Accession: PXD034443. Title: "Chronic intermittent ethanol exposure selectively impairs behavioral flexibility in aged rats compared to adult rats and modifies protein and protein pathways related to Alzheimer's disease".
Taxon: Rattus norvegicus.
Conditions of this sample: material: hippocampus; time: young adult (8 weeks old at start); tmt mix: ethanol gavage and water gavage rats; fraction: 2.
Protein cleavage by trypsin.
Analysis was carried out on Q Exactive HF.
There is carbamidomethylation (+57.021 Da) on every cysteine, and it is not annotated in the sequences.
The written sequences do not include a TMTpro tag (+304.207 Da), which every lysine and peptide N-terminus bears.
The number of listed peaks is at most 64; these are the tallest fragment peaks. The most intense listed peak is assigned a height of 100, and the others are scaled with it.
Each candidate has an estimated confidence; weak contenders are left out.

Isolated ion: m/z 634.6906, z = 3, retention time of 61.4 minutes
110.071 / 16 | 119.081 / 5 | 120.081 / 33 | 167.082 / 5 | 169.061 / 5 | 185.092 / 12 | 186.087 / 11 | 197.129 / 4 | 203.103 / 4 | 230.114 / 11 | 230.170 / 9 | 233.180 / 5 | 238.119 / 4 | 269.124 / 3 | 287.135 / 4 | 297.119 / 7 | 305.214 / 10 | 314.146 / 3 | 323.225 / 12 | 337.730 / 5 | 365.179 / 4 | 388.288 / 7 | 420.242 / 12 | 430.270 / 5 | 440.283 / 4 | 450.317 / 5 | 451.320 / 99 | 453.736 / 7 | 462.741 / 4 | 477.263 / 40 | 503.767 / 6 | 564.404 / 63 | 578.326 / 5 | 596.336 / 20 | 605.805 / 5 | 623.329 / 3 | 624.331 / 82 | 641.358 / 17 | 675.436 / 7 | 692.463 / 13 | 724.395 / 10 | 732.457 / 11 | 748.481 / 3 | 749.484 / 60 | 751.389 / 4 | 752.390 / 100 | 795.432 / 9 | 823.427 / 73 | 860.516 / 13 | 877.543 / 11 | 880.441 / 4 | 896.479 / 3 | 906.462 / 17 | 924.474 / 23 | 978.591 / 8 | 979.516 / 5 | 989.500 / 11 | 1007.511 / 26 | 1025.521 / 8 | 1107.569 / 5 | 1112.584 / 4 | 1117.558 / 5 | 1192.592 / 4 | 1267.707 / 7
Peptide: DGFQATTQGQLK (near certain, 99%)
PTMs: only the fixed ones
Mass error: -0.2 ppm
Matched intensity: 80%
Order taken from the database: none
Interpreted peaks: b4 752.390, y1 451.320, b3 624.331, b5 823.427, y2 564.404, y4 749.484, b2 477.263, imm(F) 120.081, b7-H2O 1007.511, b6 924.474, a3 596.336, b6-H2O 906.462, y5-NH3 860.516, y3 692.463, TT-H2O internal 185.092, b1 420.242, TQ internal 230.114, QG internal 186.087, y5 877.543, y4-NH3 732.457, tag ion 305.214, a4 724.395, a5 795.432, b7 1025.521, y6 978.591, y3-NH3 675.436, TQG internal 287.135, TT internal 203.103, b9-H2O 1192.592, a6 896.479, QGQ internal 314.146, TQG-H2O internal 269.124